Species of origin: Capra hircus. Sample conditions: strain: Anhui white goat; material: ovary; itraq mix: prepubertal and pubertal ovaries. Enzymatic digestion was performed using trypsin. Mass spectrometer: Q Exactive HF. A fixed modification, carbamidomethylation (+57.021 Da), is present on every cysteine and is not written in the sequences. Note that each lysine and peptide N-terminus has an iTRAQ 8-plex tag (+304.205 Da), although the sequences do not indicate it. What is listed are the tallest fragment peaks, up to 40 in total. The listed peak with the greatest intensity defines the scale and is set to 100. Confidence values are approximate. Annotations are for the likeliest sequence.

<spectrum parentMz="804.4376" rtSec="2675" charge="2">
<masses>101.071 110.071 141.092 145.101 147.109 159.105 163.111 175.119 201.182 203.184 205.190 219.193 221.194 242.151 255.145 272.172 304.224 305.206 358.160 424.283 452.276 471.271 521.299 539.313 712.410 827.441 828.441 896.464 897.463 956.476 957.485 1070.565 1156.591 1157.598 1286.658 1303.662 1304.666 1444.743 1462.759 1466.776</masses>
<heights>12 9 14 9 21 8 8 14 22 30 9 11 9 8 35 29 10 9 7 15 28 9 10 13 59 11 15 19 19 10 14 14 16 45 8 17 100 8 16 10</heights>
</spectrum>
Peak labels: 175.119 = y1+; 272.172 = y2+; 471.271 = y4+; 712.410 = y6+; 827.441 = y7+; 956.476 = y8+; 1156.591 = y10+; 452.276 = b1+; 539.313 = b2+; 896.464 = b5+; 255.145 = y2-NH3+; 521.299 = b2-H2O+; 424.283 = a1+; 358.160 = internal IED; 101.071 = imm. Q; 897.463 = b5+ isotope
What it could be:
1) FSIEDLQAQPR - 99%
Elemental formula: C64[13C]7H114N19[15N]O22
Error: -0.9 ppm
Share of listed intensity explained: 42%
Bonds covered: 8 of 10
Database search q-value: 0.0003
Order taken from the database: L6-Q7, A8-Q9